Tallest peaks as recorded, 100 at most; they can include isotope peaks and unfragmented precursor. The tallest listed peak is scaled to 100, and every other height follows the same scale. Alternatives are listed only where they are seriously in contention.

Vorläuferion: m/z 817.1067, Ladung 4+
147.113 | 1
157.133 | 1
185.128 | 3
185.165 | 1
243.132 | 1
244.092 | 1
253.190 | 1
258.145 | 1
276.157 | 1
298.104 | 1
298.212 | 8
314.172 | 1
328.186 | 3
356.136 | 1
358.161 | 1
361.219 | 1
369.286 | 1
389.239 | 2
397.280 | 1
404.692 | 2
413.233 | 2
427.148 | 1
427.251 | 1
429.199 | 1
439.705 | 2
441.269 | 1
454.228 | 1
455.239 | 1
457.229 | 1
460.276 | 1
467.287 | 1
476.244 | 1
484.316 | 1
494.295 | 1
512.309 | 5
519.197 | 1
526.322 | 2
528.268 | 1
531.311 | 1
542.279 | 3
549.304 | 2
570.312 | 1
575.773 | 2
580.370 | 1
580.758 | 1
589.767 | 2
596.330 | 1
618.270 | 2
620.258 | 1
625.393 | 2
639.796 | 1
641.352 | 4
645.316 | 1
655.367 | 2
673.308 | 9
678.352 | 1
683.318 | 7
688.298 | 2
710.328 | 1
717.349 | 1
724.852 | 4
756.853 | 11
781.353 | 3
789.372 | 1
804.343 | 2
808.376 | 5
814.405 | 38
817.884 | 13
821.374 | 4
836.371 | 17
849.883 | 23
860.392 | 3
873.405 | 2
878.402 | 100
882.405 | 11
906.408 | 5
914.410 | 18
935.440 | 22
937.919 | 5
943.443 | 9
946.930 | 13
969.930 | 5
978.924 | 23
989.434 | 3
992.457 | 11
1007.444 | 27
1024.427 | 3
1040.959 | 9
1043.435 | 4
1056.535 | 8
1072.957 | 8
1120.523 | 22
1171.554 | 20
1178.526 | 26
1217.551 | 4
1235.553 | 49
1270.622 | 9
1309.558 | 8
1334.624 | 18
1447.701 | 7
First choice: AFVHW[+31.9898]YVGEGMEEGEFSEAREDM[+15.9949]AALEK
Confidence: 90%
Modifications: dioxidation on W5 and oxidation on M23
Formula: C142H205N35O50S2
Theoretical neutral mass: 3264.4016 Da
Precursor error: -1.2 ppm
Explained intensity: 39%
Bonds covered: 20 of 27
Precursor neutral mass: 3264.398 Da
Residues the ladder does not order: A1-H4, E18-D22
Explained peaks: 147.113 y1; 276.157 y2; 389.239 y3; 460.276 y4; 531.311 y5; 678.352 y6; 639.796 y11(2+); 683.318 y12(2+); 756.853 y13(2+); 821.374 y14(2+); 849.883 y15(2+); 914.410 y16(2+); 978.924 y17(2+); 1072.957 y19(2+); 455.239 b4; 673.308 b5; 836.371 b6; 935.440 b7; 992.457 b8; 1178.526 b10; 589.767 b10(2+); 1309.558 b11; 258.145 y2-H2O; 724.852 y13-CH4SO(2+); 789.372 y14-CH4SO(2+); 817.884 y15-CH4SO(2+); 882.405 y16-CH4SO(2+); 946.930 y17-CH4SO(2+); 969.930 y17-H2O(2+); 1040.959 y19-CH4SO(2+); 580.758 b10-H2O(2+); 645.316 a5; 808.376 a6; 244.092 internal GEG; 314.172 internal ALE; 519.197 internal HW[+31.9898]Y; 618.270 internal VHW[+31.9898]Y

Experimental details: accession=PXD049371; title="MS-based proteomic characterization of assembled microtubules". This sample is of Bos taurus origin. Sample details: material: purified brain tubulin; treatment: none (purified tubulin). Proteolytic enzyme: trypsin. The data come from Q Exactive HF.